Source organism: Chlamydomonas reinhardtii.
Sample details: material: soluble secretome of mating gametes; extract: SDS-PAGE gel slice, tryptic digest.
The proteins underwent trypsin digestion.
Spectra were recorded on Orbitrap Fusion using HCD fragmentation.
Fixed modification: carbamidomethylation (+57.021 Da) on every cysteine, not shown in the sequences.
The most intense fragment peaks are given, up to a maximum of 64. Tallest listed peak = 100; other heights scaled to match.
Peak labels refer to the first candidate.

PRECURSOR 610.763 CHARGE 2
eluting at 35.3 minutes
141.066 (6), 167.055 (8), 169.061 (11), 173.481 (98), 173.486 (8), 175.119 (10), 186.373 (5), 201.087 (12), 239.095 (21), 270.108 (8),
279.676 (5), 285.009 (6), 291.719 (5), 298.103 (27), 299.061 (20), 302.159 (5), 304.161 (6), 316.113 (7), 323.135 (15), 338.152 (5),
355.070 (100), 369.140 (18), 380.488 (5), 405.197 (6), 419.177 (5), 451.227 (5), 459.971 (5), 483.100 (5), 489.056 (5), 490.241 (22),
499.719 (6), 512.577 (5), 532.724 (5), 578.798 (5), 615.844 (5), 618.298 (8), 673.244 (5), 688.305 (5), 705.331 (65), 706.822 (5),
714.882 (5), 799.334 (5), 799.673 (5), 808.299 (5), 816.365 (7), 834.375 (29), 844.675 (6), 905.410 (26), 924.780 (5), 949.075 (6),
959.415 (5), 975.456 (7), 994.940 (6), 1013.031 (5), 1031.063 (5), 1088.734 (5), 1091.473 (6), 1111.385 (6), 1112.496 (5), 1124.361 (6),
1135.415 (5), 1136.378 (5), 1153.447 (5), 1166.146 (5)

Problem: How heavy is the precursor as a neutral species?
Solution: Evaluating 2 × (m/z − 1.00728) gives 1219.511 Da.

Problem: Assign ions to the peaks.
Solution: 175.119 y1; 304.161 y2; 490.241 y3; 618.298 y4; 705.331 y5; 834.375 y6; 905.410 y7; 1091.473 y9; 316.113 b3; 688.305 y5-NH3; 816.365 y6-H2O; 169.061 b2-H2O; 298.103 b3-H2O; 369.140 b4-H2O

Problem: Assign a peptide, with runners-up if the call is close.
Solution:
1. EGEAESQWER (99%)

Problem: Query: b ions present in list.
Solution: b3.

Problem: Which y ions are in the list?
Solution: y1, y2, y3, y4, y5, y6, y7 and y9.

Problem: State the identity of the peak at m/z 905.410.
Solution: The signal at m/z 905.410 is annotated y7: the last 7 residues (AESQWER), charge 1+.

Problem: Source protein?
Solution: Uncharacterized protein (CHLRE_12g537550v5, A0A2K3D588), residues 291 to 300.